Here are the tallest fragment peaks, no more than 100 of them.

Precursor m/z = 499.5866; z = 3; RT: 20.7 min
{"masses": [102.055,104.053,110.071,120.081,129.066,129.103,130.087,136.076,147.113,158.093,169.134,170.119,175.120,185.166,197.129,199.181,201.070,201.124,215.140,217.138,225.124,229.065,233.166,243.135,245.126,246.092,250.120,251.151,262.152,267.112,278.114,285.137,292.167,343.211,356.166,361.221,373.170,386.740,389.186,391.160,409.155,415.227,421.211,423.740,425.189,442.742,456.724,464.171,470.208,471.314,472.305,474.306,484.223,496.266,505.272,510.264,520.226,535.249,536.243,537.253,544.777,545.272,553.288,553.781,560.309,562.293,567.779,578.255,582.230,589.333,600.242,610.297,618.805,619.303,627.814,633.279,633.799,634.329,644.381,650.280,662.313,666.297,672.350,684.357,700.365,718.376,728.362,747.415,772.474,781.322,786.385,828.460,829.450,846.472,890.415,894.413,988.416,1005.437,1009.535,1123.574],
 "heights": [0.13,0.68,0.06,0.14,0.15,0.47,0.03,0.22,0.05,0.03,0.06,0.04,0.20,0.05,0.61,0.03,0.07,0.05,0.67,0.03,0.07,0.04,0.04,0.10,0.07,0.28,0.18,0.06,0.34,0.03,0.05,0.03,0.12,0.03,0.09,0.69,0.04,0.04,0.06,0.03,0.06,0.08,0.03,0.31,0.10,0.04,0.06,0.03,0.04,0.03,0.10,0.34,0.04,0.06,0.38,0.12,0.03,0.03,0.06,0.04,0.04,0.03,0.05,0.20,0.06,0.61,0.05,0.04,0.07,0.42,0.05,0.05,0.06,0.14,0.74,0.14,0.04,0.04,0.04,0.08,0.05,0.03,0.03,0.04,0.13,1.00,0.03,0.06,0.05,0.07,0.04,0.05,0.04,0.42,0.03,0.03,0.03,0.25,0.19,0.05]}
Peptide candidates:
* EIMNYKEDIVSR | very high
Elemental formula: C64H105N17O22S; Theoretical neutral mass: 1495.7341 Da; Explained intensity: 72%; Backbone bonds with an ion: 11 of 11; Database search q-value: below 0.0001; Organism: Nitratidesulfovibrio vulgaris; Neutral mass: 1495.738 Da; Residues the ladder does not order: none
Peak labels:
y1 175.120
y2 262.152
y3 361.221
y4 474.306
y5 589.333
y6 718.376
y7 846.472
y7^2 423.740
y8 1009.535
y8^2 505.272
y9 1123.574
y9^2 562.293
y10^2 627.814
y11^2 684.357
b2 243.135
y1-NH3 158.093
y2-NH3 245.126
y3-H2O 343.211
y6-H2O 700.365
y7-H2O 828.460
y7-NH3 829.450
y7-NH3^2 415.227
y8-H2O^2 496.266
y9-H2O^2 553.288
y9-NH3^2 553.781
y10-H2O^2 618.805
y10-NH3^2 619.303
b2-H2O 225.124
b3-H2O 356.166
b4-H2O 470.208
b5-H2O 633.279
b7-H2O 890.415
b8-H2O 1005.437
a1 102.055
a2 215.140
internal MN 246.092
internal NY-CO 250.120
internal NY 278.114
internal YK 292.167
internal MNY 409.155
internal YKE 421.211
internal MNYK 537.253
imm M 104.053
imm Y 136.076

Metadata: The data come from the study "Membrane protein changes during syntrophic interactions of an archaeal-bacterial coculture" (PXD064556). The study covers Nitratidesulfovibrio vulgaris str. Hildenborough and Methanococcus maripaludis S2. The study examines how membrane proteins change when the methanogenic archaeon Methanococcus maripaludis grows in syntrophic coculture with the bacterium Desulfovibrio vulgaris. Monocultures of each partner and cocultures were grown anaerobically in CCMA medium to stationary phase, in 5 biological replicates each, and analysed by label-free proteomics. Recorded for this sample: material: whole cells; medium: CCMA medium, anaerobic, 37 °C; time: stationary phase. Digestion enzyme: trypsin. Measured on Orbitrap Exploris 480 (HCD).